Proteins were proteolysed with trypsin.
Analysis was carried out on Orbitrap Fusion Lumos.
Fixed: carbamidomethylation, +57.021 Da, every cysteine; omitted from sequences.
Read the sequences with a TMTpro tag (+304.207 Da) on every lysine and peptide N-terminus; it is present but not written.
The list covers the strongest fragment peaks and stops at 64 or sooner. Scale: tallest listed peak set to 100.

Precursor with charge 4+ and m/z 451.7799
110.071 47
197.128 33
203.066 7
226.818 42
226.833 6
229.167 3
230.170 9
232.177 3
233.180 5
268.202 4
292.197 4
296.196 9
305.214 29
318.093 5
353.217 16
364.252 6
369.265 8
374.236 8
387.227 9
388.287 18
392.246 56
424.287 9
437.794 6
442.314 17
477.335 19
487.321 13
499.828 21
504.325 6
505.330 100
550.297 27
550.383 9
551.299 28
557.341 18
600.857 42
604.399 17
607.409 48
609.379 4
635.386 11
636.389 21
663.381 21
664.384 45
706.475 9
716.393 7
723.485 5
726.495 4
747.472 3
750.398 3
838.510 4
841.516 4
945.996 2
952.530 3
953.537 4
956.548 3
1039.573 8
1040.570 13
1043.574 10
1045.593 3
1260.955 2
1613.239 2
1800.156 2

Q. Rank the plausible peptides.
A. SLVSDDKK [99%]

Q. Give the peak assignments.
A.
  442.314 y2 2+
  499.828 y3 2+
  557.341 y4 2+
  600.857 y5 2+
  392.246 b1
  505.330 b2
  604.399 b3
  487.321 b2-H2O
  364.252 a1
  477.335 a2
  318.093 int SDD
  750.398 int SDDK
  305.214 intact tag